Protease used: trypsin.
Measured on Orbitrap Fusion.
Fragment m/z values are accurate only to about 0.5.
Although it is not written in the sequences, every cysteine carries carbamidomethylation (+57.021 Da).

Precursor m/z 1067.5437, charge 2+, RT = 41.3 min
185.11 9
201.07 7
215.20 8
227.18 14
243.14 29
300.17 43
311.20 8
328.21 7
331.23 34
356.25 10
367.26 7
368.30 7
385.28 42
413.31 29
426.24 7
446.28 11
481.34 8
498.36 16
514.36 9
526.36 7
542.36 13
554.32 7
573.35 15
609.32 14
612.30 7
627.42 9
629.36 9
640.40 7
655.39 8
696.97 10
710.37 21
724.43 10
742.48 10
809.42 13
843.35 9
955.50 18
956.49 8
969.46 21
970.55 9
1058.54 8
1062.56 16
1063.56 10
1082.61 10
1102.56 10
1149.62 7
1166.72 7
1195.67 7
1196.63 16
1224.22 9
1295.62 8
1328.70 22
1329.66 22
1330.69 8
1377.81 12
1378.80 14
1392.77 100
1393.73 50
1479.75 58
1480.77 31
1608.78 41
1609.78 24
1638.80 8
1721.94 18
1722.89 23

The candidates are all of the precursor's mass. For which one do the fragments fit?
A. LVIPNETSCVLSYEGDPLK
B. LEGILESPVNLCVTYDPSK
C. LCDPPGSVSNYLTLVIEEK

B. b and y ions with a match: 1 for A, 20 for B and 2 for C.

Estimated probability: 99%
Annotated peaks:
1392.77	y_12
1479.75	y_13
1393.73	y_12 isotope
300.17	b_3
385.28	a_4
1608.78	y_14
331.23	y_3
1480.77	y_13 isotope
243.14	b_2
413.31	b_4
1609.78	y_14 isotope
1722.89	y_15 isotope
969.46	y_8
710.37	y_6
1721.94	y_15
1196.63	y_10
498.36	a_5
609.32	y_5
809.42	y_7
446.28	y_4
724.43	b_7-H2O
742.48	b_7
696.97	y_12++
1082.61	y_9
627.42	a_6
970.55	y_8 isotope
1295.62	y_11
215.20	a_2
1058.54	precursor-H2O++
655.39	b_6
526.36	b_5